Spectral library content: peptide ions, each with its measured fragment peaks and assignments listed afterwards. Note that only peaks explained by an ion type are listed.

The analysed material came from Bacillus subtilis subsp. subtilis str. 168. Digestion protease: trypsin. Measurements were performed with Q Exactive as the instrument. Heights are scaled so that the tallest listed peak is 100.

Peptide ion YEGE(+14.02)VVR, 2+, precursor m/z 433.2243
102.055:2% [Imm-E]
136.076:100% [Imm-Y]
158.093:2% [y1-NH3]
175.119:12% [y1]
199.144:1% [internal-VV]
201.087:5% [internal-GE(+14.02)]
257.161:5% [y2-NH3]
265.118:36% [a2]
274.188:3% [y2]
293.113:6% [b2]
300.155:4% [internal-GE(+14.02)V]
312.118:2% [internal-EGE(+14.02)-H2O]
330.130:1% [internal-EGE(+14.02)]
356.228:1% [y3-NH3]
373.255:4% [y3]
516.316:2% [y4]
573.335:54% [y5]
684.368:4% [y6-H2O]
702.378:19% [y6]
Chance of being right: 90%

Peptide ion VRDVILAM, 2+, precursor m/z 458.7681
104.053:20% [Imm-M]
150.059:100% [y1]
157.134:6% [internal-LA-CO]
185.129:5% [internal-LA]
221.096:27% [y2]
256.177:2% [b2]
371.204:5% [b3]
442.279:3% [a4]
453.245:3% [b4-NH3]
470.273:16% [b4]
555.363:15% [a5]
583.357:49% [b5]
668.446:29% [a6]
696.442:53% [b6]
739.482:21% [a7]
767.479:23% [b7]
Chance of being right: 99%